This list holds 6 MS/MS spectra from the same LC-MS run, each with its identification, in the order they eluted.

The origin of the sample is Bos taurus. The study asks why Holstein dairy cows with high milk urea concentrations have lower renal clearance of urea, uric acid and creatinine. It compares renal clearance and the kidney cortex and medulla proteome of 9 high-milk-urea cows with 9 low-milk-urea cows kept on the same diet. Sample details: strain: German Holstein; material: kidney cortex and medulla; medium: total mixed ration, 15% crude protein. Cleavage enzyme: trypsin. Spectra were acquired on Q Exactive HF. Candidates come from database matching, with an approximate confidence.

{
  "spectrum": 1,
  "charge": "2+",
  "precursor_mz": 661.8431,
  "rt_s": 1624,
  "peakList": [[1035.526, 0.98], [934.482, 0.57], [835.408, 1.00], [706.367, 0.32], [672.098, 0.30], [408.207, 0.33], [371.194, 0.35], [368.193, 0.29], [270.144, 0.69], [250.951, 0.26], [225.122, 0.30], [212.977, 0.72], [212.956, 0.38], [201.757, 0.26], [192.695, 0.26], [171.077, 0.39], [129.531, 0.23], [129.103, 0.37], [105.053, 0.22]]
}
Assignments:
| m/z | ion |
|---|---|
| 408.207 | y4 |
| 706.367 | y7 |
| 835.408 | y8 |
| 934.482 | y9 |
| 1035.526 | y10 |
| 129.103 | y1-H2O |
| 171.077 | b2-H2O |
| 270.144 | b3-H2O |
| 371.194 | b4-H2O |
Interpretation: STVTVEQGLSSSK, 90%
Mass error: -0.7 ppm | Intensity explained: 61% | Organism: Bos taurus | Precursor neutral mass: 1321.672 Da | Order taken from the database: S1-V3, Q7-L9, S10-K13

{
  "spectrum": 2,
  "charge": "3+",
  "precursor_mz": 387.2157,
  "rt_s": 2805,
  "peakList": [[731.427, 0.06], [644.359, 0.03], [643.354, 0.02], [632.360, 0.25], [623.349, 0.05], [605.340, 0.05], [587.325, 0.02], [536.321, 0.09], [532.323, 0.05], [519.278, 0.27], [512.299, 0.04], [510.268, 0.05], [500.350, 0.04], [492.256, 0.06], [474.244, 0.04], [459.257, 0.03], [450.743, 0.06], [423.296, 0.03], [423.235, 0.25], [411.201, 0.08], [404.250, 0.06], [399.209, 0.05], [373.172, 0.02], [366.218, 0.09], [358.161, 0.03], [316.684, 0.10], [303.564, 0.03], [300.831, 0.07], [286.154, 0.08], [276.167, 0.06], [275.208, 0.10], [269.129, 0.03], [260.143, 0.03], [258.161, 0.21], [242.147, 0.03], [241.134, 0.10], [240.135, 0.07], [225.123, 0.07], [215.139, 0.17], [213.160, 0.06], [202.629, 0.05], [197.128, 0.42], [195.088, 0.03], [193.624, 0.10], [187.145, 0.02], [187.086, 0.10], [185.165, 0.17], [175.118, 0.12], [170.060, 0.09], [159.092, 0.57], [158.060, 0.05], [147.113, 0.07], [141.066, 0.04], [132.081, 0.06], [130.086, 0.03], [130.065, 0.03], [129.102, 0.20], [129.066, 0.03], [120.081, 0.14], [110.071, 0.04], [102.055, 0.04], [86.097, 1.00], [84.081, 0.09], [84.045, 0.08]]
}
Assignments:
| m/z | ion |
|---|---|
| 147.113 | y1 |
| 275.208 | y2 |
| 404.250 | y3 |
| 202.629 | y3++ |
| 519.278 | y4 |
| 260.143 | y4++ |
| 632.360 | y5 |
| 316.684 | y5++ |
| 731.427 | y6 |
| 366.218 | y6++ |
| 459.257 | y7++ |
| 129.102 | y1-H2O |
| 130.086 | y1-NH3 |
| 193.624 | y3-H2O++ |
| 450.743 | y7-NH3++ |
| 225.123 | b2-H2O |
| 411.201 | b3-H2O |
| 510.268 | b4-H2O |
| 623.349 | b5-H2O |
| 102.055 | a1 |
| 215.139 | a2 |
| 185.165 | int VI-CO |
| 213.160 | int VI |
| 258.161 | int WV-CO |
| 286.154 | int WV |
| 358.161 | int IDE |
| 373.172 | int DEK |
| 84.045 | immonium E-H2O |
| 84.081 | immonium K-NH3 |
| 86.097 | immonium L/I |
| 159.092 | immonium W |
Interpretation: ELWVIDEKK, 99%
Mass error: -2.8 ppm | Intensity explained: 64% | Organism: Bos taurus | Precursor neutral mass: 1158.625 Da | Order taken from the database: E1-L2

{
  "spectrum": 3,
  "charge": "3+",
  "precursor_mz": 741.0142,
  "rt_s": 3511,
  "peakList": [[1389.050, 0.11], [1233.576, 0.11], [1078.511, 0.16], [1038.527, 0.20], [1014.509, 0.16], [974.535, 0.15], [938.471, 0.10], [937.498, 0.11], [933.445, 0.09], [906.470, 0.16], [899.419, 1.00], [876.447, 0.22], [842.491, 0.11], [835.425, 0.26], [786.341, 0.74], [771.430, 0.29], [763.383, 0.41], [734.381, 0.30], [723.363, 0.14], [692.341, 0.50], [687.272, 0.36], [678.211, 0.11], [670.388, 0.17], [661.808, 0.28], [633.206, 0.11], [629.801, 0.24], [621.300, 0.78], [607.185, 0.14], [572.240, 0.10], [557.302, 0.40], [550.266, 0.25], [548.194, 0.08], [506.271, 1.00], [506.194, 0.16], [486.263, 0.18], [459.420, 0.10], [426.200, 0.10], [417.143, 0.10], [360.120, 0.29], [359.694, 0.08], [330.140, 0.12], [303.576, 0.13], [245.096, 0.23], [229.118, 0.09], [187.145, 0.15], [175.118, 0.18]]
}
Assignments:
| m/z | ion |
|---|---|
| 175.118 | y1 |
| 550.266 | y4 |
| 621.300 | y5 |
| 734.381 | y6 |
| 835.425 | y7 |
| 906.470 | y8 |
| 1078.511 | y10 |
| 661.808 | y12++ |
| 687.272 | b6 |
| 786.341 | b7 |
| 899.419 | b8 |
| 486.263 | y4-CH4SO |
| 557.302 | y5-CH4SO |
| 670.388 | y6-CH4SO |
| 771.430 | y7-CH4SO |
| 245.096 | b2-H2O |
| 229.118 | int EV |
| 360.120 | int PM(+15.99)D |
| 417.143 | int PM(+15.99)DG |
Interpretation: DFTDHAVLPM(+15.99)DGATLAEVM(+15.99)R, 99%
Mass error: +0.7 ppm | Intensity explained: 55% | Organism: Bos taurus | Precursor neutral mass: 2220.021 Da | Order taken from the database: D1-A6, P9-M10, D11-G12, E17-M19

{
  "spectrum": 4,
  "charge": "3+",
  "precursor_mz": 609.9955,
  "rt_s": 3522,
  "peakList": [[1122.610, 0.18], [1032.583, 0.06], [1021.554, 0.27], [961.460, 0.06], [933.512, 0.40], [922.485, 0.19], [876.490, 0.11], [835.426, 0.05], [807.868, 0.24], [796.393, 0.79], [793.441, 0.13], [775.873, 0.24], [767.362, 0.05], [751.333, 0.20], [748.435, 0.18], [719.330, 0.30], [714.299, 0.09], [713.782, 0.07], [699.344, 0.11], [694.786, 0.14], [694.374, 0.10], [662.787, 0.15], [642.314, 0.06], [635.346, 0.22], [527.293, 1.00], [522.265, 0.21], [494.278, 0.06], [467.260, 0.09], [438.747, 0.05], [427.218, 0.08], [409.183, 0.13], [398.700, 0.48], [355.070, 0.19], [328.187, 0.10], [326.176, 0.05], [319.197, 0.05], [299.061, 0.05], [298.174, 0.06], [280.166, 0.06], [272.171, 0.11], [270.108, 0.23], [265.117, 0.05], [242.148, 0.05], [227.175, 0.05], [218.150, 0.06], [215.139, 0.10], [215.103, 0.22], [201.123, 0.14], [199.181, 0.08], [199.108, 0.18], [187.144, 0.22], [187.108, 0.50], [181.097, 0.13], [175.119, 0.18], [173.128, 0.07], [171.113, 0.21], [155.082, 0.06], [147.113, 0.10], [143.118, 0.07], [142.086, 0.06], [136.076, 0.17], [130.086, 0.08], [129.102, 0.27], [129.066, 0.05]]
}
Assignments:
| m/z | ion |
|---|---|
| 175.119 | y1 |
| 527.293 | y5 |
| 642.314 | y6 |
| 699.344 | y7 |
| 796.393 | y8 |
| 398.700 | y8++ |
| 409.183 | b4 |
| 522.265 | b5 |
| 635.346 | b6 |
| 748.435 | b7 |
| 876.490 | b8 |
| 438.747 | b8++ |
| 933.512 | b9 |
| 467.260 | b9++ |
| 1032.583 | b10 |
| 270.108 | int PGD |
Interpretation: DGVHILLQGVPGDPSPAR, 99%
Mass error: +0.4 ppm | Intensity explained: 41% | Organism: Bos taurus | Precursor neutral mass: 1826.965 Da | Order taken from the database: D1-H4, P14-A17

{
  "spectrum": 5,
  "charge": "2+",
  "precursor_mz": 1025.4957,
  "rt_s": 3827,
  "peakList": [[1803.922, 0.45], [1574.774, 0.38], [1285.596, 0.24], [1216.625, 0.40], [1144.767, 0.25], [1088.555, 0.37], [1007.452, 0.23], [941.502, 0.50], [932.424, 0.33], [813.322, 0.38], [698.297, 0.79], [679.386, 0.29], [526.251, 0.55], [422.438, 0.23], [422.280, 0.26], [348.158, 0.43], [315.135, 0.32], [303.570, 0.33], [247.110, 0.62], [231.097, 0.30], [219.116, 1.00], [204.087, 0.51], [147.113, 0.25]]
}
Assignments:
| m/z | ion |
|---|---|
| 147.113 | y1 |
| 422.280 | y3 |
| 679.386 | y5 |
| 941.502 | y7 |
| 1216.625 | y9 |
| 247.110 | b2 |
| 348.158 | b3 |
| 219.116 | a2 |
Interpretation: M(+15.99)VTEEDIQFYVQEFKK, 90%
Mass error: +0.2 ppm | Intensity explained: 40% | Organism: Bos taurus | Precursor neutral mass: 2048.977 Da | Order taken from the database: M1-V2, E4-I7, Q8-F9, Y10-V11, Q12-E13, F14-K15

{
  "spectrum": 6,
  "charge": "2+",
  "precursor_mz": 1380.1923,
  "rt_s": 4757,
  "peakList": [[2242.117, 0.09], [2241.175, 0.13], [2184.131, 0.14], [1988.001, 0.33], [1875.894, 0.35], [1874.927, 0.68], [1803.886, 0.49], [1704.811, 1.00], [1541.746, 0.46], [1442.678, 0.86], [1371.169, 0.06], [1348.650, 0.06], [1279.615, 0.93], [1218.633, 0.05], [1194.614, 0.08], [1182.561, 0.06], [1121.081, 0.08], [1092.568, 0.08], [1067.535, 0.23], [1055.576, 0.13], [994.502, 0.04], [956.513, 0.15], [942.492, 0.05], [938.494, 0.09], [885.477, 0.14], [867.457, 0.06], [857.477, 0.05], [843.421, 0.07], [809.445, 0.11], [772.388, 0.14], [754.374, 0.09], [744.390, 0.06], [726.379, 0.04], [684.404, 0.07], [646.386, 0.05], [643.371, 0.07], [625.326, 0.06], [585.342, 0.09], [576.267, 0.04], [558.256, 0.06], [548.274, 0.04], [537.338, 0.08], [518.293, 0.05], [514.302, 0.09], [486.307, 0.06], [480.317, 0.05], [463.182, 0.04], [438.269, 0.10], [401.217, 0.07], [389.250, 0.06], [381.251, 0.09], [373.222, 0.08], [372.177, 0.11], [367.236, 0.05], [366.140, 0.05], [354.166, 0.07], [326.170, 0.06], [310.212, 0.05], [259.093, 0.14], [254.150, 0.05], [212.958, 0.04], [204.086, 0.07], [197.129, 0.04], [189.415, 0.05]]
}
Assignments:
| m/z | ion |
|---|---|
| 389.250 | y3 |
| 518.293 | y4 |
| 646.386 | y5 |
| 809.445 | y6 |
| 938.494 | y7 |
| 1067.535 | y8 |
| 1182.561 | y9 |
| 1279.615 | y10 |
| 1442.678 | y11 |
| 1541.746 | y12 |
| 1704.811 | y13 |
| 1803.886 | y14 |
| 1874.927 | y15 |
| 1988.001 | y16 |
| 994.502 | y16++ |
| 2184.131 | y18 |
| 1092.568 | y18++ |
| 2241.175 | y19 |
| 1121.081 | y19++ |
| 1194.614 | y20++ |
| 259.093 | b2 |
| 372.177 | b3 |
| 576.267 | b5 |
| 772.388 | b7 |
| 885.477 | b8 |
| 956.513 | b9 |
| 1055.576 | b10 |
| 1218.633 | b11 |
| 2242.117 | b19 |
| 354.166 | b3-H2O |
| 558.256 | b5-H2O |
| 754.374 | b7-H2O |
| 867.457 | b8-H2O |
| 548.274 | a5 |
| 744.390 | a7 |
| 857.477 | a8 |
| 1371.169 | prec-H2O++ |
| 197.129 | int PV |
| 254.150 | int GPV |
| 310.212 | int PVL |
| 367.236 | int GPVL |
| 381.251 | int PVLA |
| 401.217 | int FGPV |
| 480.317 | int PVLAV |
Interpretation: EEIFGPVLAVYVYPDEEYKETLR, 99%
Mass error: -1.5 ppm | Intensity explained: 83% | Organism: Bos taurus | Precursor neutral mass: 2758.370 Da | Order taken from the database: P6-V7, T21-R23